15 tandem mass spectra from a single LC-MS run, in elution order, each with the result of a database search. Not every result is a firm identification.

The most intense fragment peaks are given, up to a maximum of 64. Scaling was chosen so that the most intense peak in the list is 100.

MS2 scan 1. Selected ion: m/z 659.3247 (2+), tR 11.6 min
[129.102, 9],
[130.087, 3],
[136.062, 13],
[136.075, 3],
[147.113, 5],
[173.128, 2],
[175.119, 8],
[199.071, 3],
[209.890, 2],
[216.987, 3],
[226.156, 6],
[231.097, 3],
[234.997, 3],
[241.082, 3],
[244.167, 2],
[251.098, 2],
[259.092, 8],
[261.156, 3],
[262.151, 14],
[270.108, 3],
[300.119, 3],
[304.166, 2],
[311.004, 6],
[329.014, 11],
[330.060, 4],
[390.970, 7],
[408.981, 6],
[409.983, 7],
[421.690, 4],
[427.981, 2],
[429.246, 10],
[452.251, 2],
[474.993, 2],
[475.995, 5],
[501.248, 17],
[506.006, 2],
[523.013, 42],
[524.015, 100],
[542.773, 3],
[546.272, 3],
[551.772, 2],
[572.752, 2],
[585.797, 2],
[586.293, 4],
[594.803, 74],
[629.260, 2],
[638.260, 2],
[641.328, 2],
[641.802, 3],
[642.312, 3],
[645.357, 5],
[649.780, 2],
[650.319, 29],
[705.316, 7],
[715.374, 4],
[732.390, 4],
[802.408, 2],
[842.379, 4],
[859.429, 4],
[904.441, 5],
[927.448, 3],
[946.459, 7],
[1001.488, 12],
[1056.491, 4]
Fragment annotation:
y1-H2O: 129.102
y1-NH3: 130.087
y1: 147.113
a2: 231.097
b2-H2O: 241.082
b2: 259.092
y5: 429.246
y13-H2O++: 585.797
y13++: 594.803
y7-NH3: 641.328
prec-H2O++: 650.319
y8: 715.374
y9: 802.408
y10: 859.429
y11: 946.459
Best match: EEISGSGTQPGGAK
ID confidence: 0.80
Runners-up: none

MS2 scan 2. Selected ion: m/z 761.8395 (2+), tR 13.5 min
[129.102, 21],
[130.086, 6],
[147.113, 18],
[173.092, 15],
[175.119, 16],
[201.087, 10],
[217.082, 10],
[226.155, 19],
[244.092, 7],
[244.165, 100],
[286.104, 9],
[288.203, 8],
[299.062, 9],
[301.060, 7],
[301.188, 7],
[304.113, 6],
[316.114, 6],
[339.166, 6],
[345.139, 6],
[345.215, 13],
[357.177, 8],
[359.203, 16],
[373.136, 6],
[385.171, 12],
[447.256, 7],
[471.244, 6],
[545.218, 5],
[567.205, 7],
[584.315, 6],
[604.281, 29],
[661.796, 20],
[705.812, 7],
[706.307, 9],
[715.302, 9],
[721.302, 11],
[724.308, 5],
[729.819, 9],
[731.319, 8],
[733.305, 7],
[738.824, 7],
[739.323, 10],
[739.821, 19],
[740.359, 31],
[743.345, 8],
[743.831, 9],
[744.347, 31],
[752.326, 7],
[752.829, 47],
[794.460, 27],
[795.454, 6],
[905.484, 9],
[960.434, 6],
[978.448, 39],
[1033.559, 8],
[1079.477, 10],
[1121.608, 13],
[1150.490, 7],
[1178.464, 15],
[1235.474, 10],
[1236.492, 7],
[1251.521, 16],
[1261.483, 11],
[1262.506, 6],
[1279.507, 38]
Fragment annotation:
y1-H2O: 129.102
y1-NH3: 130.086
y1: 147.113
a2: 173.092
b2: 201.087
y2-H2O: 226.155
int(DGA): 244.092
y2: 244.165
b3: 316.114
a4: 345.139
y3: 345.215
int(ATPS): 357.177
b4: 373.136
b6: 545.218
y12++: 604.281
y13++: 661.796
prec-H2O++: 752.829
y9-H2O: 960.434
y9: 978.448
b12: 1178.464
b13-H2O: 1261.483
b13: 1279.507
Best match: AEDGATPSPSNETPK and a sodium ion in place of a proton (+21.982 Da), position not fixed by the fragments
ID confidence: 0.90
Runners-up: none

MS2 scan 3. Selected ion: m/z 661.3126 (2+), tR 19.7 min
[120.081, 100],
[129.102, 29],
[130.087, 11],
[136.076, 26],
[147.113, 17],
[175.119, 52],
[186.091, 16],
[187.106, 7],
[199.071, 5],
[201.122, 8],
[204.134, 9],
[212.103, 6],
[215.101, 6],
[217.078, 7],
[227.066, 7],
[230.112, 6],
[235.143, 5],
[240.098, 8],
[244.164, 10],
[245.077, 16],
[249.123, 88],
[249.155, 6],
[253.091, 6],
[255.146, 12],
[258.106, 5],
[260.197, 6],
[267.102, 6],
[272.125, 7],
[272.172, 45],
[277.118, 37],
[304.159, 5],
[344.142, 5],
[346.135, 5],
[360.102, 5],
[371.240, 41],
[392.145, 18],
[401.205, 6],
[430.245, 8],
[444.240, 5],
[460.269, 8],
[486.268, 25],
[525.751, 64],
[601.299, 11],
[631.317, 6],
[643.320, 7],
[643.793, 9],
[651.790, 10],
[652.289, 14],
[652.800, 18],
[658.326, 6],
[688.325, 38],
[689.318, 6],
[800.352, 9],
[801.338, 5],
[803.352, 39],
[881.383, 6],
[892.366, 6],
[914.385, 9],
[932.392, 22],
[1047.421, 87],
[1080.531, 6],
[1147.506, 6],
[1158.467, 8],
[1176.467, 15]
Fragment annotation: no assignments
Best match: no peptide assigned

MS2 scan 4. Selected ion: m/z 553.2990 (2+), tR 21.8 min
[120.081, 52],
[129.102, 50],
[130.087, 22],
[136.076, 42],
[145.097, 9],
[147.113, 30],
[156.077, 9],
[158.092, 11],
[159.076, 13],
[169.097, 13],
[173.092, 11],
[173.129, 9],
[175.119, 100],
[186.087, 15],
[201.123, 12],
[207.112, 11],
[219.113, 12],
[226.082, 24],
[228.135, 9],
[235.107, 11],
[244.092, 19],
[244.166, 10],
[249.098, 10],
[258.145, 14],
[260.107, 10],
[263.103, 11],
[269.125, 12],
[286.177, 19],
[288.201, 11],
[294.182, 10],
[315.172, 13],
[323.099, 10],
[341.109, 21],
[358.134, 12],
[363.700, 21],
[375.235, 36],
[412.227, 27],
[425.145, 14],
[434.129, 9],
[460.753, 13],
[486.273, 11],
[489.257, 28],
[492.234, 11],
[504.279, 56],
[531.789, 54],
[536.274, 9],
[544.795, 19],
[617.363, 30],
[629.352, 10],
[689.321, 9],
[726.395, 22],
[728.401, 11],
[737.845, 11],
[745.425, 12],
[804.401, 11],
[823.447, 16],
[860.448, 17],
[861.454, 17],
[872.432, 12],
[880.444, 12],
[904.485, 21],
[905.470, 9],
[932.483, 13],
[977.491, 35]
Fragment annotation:
y1-H2O: 129.102
y1-NH3: 130.087
y1: 147.113
y2: 244.166
y8: 880.444
y9: 977.491
Best match: KPDIDITGPK with a sodium ion in place of a proton (+21.982 Da) (unlocalised)
ID confidence: 0.40
Runners-up: none

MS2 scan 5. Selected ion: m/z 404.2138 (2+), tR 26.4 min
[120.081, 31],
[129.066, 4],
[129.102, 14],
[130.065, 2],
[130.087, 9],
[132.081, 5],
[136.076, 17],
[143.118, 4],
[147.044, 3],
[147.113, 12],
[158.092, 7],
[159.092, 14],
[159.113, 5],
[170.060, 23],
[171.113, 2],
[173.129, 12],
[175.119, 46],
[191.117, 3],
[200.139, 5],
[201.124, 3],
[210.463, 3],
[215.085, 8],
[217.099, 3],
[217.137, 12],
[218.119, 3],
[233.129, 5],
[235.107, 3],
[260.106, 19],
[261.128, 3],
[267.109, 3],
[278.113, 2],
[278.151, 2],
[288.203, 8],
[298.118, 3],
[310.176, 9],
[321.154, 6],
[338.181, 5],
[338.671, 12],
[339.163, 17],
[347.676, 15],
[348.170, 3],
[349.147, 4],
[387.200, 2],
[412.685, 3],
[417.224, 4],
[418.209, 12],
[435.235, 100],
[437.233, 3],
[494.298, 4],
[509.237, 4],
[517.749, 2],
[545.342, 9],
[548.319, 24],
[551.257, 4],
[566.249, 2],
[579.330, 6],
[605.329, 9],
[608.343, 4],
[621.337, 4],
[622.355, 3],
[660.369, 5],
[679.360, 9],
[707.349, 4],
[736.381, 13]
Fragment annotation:
b2: 129.066
Imm-Y: 136.076
y1-NH3: 158.092
y1: 175.119
b3: 260.106
y2-NH3: 321.154
y2: 338.181
y3-H2O: 417.224
y3-NH3: 418.209
y3: 435.235
y4: 548.319
y5: 679.360
y6: 736.381
Best match: AGMIPYR
ID confidence: 0.99
Runners-up: none

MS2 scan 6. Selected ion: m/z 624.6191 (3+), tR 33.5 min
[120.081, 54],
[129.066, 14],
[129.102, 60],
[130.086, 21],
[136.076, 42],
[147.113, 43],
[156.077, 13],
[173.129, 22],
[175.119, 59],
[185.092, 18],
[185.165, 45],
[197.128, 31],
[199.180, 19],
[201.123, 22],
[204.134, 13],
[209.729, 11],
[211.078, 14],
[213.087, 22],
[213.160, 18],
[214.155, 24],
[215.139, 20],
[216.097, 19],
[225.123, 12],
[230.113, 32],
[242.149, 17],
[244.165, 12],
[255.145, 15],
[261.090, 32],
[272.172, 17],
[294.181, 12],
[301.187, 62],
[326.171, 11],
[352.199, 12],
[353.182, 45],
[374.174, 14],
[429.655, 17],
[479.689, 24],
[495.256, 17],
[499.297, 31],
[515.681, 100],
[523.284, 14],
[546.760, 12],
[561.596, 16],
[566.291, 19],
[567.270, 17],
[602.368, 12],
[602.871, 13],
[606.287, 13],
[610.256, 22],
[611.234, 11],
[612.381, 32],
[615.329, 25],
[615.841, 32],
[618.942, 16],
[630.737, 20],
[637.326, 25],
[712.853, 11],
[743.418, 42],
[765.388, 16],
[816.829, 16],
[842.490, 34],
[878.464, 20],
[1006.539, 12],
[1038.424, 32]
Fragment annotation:
y1: 175.119
y2-NH3: 255.145
y2: 272.172
y4: 499.297
b9++: 515.681
y9++: 546.760
y14+++: 567.270
y10-H2O++: 606.287
y5: 612.381
prec-NH3+++: 618.942
b11++: 630.737
y12-H2O++: 712.853
y6: 743.418
y7: 842.490
Best match: GDQENVHPDVMLVQPR with a calcium ion in place of two protons (+37.947 Da); the site is not settled
ID confidence: 0.40
Runners-up: none

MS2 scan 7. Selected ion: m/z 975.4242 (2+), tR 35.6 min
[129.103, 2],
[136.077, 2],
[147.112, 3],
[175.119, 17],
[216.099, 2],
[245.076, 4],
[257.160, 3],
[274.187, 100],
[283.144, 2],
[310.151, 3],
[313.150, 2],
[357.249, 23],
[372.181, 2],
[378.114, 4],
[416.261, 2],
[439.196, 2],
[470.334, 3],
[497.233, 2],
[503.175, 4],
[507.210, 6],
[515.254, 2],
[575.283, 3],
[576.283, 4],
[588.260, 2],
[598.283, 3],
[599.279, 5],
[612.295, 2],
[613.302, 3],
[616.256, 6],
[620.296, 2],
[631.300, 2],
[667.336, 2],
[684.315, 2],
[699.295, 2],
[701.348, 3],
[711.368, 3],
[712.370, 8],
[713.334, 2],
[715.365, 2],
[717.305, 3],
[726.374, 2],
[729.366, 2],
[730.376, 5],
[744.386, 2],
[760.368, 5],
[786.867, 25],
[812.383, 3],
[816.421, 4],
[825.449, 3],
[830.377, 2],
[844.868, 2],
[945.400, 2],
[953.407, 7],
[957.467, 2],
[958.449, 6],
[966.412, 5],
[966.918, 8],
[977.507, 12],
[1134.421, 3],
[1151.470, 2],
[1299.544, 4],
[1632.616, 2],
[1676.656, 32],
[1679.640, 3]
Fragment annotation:
Imm-Y: 136.077
y1: 175.119
b2-H2O: 245.076
y2-NH3: 257.160
y2: 274.187
b3: 378.114
y14++: 786.867
y7: 816.421
prec-H2O++: 966.412
prec-H2O++ 13C: 966.918
b10: 1134.421
b15: 1676.656
Best match: MMDYLQGSGETPQTDVR plus a sodium ion in place of a proton (+21.982 Da), site not determined
ID confidence: 0.25
Runners-up: none

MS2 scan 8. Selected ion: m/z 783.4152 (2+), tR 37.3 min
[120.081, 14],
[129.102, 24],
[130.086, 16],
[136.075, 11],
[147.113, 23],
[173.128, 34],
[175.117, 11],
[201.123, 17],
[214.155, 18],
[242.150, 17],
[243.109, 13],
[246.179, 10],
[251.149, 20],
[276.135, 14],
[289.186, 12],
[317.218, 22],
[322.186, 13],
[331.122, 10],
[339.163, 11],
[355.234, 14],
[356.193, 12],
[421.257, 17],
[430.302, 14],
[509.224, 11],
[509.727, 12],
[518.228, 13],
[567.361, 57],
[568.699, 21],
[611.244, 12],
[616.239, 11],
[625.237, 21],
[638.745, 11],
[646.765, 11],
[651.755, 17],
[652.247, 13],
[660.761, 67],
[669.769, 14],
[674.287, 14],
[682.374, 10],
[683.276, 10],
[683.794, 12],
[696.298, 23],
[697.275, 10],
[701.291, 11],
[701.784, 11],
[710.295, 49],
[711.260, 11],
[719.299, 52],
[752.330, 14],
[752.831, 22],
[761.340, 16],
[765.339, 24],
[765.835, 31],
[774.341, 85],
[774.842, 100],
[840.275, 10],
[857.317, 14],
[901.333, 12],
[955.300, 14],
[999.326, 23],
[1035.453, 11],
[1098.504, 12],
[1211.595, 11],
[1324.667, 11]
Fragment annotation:
y1-H2O: 129.102
y1-NH3: 130.086
y1: 147.113
y2-NH3: 201.123
a2: 214.155
b2: 242.150
y3: 289.186
b3: 355.234
y10: 1098.504
y11: 1211.595
y12: 1324.667
Best match: QLLLESQSQLDAAK with a sodium ion in place of a proton (+21.982 Da) (unlocalised)
ID confidence: 0.40
Runners-up: none

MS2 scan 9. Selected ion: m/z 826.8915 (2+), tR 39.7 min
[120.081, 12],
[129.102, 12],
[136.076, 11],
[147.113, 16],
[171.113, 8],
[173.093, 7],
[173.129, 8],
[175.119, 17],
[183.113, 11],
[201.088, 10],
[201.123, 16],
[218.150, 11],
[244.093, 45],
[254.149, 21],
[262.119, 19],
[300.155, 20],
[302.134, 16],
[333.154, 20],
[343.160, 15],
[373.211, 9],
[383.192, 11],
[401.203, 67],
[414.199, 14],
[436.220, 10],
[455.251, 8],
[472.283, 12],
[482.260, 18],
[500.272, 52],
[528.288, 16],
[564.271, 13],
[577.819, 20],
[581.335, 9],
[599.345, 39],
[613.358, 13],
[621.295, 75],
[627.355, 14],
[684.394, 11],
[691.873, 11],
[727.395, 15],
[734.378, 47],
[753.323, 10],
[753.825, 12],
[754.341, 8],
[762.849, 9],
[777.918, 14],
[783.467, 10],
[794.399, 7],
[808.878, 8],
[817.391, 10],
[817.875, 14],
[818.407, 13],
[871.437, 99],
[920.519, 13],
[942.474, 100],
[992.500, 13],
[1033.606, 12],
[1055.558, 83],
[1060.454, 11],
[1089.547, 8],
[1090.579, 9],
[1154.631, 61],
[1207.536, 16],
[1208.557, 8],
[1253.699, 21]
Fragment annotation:
Imm-F: 120.081
y1-H2O: 129.102
Imm-Y: 136.076
y1: 147.113
y2-NH3: 201.123
y2: 218.150
b2: 262.119
b3: 333.154
prec-H2O++: 817.875
y11: 1207.536
Best match: FNALFAQGNYSEAAK plus a sodium ion in place of a proton (+21.982 Da), site not determined
ID confidence: 0.40
Runners-up: none

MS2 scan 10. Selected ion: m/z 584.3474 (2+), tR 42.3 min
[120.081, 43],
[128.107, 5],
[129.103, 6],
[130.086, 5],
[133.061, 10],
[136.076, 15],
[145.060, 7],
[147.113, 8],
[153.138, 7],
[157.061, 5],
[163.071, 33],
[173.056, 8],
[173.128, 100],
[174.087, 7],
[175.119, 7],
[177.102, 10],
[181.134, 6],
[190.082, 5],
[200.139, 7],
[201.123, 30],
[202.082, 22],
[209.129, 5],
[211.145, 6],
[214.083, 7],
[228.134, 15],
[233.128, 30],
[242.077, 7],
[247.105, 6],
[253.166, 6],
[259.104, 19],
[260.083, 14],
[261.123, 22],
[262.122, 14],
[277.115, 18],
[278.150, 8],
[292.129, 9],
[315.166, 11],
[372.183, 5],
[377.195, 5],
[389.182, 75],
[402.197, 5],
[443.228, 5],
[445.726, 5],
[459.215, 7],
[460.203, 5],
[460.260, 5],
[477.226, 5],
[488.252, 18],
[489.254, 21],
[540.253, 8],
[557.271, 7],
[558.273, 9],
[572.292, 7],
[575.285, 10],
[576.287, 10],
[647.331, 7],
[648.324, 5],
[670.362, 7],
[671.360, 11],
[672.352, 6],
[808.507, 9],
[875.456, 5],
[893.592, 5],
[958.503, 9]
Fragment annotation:
y1: 133.061
y2-NH3: 173.056
y2: 190.082
y3: 247.105
b2-NH3: 253.166
y5: 488.252
y6-H2O: 557.271
y6: 575.285
y7-H2O: 670.362
b7: 808.507
Best match: LRPLLSQLGGN
ID confidence: 0.80
Runners-up: none

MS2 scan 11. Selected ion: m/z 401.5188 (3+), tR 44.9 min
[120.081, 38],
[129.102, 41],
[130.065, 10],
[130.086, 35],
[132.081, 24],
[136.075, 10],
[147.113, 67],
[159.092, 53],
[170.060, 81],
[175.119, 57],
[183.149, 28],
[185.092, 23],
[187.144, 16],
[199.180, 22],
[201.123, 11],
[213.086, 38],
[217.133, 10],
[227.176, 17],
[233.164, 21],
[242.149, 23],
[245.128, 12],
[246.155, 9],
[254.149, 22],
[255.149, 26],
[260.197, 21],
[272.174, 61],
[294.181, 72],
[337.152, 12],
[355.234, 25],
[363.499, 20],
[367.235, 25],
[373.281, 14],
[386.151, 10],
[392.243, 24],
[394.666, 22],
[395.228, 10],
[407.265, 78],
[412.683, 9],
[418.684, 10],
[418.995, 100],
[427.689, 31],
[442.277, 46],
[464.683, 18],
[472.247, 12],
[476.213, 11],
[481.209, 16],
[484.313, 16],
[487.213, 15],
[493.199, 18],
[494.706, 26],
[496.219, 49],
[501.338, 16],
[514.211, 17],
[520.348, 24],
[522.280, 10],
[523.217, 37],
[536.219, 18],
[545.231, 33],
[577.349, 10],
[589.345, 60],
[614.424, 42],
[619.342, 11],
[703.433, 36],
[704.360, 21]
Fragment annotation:
Imm-F: 120.081
y1: 175.119
a2: 187.144
y2: 246.155
y6-NH3++: 386.151
y6++: 394.666
y8++: 494.706
y9-H2O++: 536.219
y9++: 545.231
Best match: LTAEDLFEAR, carrying a calcium ion in place of two protons (+37.947 Da) at an undetermined site
ID confidence: 0.40
Runners-up: none

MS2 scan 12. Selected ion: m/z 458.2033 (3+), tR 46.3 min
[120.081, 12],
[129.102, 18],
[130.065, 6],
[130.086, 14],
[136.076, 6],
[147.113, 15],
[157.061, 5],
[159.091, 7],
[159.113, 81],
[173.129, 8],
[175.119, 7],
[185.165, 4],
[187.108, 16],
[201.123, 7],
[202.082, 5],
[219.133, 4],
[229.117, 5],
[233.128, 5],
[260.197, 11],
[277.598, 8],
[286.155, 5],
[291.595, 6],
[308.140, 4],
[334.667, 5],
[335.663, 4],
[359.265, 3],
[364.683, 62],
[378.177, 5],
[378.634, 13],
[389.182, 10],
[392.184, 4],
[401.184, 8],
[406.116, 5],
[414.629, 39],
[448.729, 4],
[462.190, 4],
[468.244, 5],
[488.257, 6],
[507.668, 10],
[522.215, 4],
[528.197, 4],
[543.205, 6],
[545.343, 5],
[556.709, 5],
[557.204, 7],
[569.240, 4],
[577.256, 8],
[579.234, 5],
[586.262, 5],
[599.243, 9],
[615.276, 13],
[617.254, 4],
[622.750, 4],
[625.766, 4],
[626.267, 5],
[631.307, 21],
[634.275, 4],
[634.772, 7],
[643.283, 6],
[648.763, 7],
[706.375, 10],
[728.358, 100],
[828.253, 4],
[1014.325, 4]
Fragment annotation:
y1-H2O: 129.102
y1-NH3: 130.086
y1: 147.113
Imm-W: 159.091
b2: 202.082
y2: 260.197
y3: 359.265
y4: 545.343
y9-H2O++: 577.256
y9++: 586.262
y10-H2O++: 634.275
y10-NH3++: 634.772
y10++: 643.283
b7: 828.253
b8: 1014.325
Best match: SNNVEMDWVLK + a calcium ion in place of two protons (+37.947 Da) (site open)
ID confidence: 0.40
Runners-up: none

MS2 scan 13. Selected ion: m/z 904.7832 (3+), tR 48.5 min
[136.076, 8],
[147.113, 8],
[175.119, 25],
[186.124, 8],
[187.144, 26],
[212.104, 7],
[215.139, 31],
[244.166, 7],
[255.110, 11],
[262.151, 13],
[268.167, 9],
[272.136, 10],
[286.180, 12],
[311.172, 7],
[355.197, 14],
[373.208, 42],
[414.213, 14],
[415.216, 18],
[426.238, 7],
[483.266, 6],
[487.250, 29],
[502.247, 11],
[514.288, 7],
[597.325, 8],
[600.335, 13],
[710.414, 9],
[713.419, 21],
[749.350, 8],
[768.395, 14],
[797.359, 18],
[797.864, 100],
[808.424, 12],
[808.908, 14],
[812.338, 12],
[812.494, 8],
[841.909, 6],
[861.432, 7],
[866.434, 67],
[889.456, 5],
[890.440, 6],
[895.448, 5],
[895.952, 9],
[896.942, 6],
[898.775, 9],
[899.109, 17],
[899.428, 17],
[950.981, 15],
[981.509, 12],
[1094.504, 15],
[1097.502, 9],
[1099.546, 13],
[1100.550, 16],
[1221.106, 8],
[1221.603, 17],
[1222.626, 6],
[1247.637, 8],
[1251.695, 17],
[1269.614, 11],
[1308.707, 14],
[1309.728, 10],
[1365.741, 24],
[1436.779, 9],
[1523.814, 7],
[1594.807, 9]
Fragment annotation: no assignments
Best match: no reliable match

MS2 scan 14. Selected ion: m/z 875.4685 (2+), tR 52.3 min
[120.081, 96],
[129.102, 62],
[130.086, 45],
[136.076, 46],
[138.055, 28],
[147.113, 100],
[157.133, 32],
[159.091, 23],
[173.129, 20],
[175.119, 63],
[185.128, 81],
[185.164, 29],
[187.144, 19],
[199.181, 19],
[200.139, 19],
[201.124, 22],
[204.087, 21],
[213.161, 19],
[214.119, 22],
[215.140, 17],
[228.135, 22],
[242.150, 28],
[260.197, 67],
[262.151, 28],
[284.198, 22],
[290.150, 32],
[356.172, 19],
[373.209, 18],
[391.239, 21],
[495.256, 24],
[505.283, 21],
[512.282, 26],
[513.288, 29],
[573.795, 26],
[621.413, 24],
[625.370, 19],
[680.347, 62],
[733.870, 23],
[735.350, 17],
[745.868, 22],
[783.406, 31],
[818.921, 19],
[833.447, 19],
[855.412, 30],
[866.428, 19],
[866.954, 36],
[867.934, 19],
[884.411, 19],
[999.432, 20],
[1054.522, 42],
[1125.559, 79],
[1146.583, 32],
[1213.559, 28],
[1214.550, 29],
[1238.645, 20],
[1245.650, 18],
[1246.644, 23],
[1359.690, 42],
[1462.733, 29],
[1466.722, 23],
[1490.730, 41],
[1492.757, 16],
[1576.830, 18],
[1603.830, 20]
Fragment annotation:
y1-H2O: 129.102
y1-NH3: 130.086
y1: 147.113
a2: 157.133
b2: 185.128
int(NI-CO): 200.139
int(VN): 214.119
int(NI): 228.135
int(IAG): 242.150
y2: 260.197
b3: 284.198
y3: 391.239
b5-NH3: 495.256
y4: 505.283
b5: 512.282
b6: 625.370
y13++: 733.870
y14++: 783.406
y15++: 818.921
prec-NH3++: 866.954
y7: 884.411
y9: 1054.522
y10: 1125.559
b11: 1146.583
y11: 1238.645
b12: 1245.650
b12 13C: 1246.644
b13: 1359.690
a14: 1462.733
y13: 1466.722
b14: 1490.730
b15: 1603.830
Best match: LAVNNIAGIEEVNMIK plus a sodium ion in place of a proton (+21.982 Da), site not determined
ID confidence: 0.90
Runners-up: none

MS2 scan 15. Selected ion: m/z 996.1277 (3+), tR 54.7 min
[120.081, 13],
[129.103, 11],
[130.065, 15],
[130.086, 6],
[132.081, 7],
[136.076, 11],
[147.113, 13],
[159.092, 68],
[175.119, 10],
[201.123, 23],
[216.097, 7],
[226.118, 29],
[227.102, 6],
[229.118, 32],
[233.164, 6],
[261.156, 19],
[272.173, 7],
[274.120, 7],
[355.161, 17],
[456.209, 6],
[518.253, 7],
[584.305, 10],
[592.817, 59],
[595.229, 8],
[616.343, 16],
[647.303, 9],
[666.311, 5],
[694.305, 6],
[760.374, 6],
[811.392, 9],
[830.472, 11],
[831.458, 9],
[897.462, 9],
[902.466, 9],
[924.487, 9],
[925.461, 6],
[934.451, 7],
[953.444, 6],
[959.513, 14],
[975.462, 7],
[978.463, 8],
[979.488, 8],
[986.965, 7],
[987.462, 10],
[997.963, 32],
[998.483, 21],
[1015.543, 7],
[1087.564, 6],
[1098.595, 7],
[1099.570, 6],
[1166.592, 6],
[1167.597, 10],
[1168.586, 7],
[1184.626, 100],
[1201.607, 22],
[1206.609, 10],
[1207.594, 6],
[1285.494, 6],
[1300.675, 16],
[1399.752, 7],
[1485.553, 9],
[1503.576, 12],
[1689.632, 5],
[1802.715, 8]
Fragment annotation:
y1-H2O: 129.103
y1-NH3: 130.086
y1: 147.113
Imm-W: 159.092
a2: 201.123
int(SQ): 216.097
int(PQ): 226.118
b2: 229.118
y2: 261.156
int(SW): 274.120
int(PQE): 355.161
int(PQET): 456.209
y10-NH3++: 584.305
y10++: 592.817
y5: 616.343
y7: 830.472
y8: 959.513
y9: 1087.564
y10-NH3: 1167.597
y10: 1184.626
b12: 1285.494
b14-H2O: 1485.553
b14: 1503.576
b15: 1689.632
b16: 1802.715
Best match: VEMGTSSQNDVDMSWIPQETLNQINK and a sodium ion in place of a proton (+21.982 Da), position not fixed by the fragments
ID confidence: 0.40
Runners-up: none

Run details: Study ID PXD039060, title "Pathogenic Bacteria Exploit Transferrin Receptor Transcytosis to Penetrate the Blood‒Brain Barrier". Derived from Homo sapiens. Bacteria cross-linked to magnetic beads infected HBMECs (4 h); cells lysed by needle, bacteria-containing vesicles isolated magnetically, boiled in SDS buffer, SDS-PAGE; LC-MS/MS on Q Exactive HF, Proteome Discoverer. Sample details: strain: HBMEC (human brain microvascular endothelial cells). Protease for the digest: trypsin. Instrument = Q Exactive HF; fragmentation = HCD.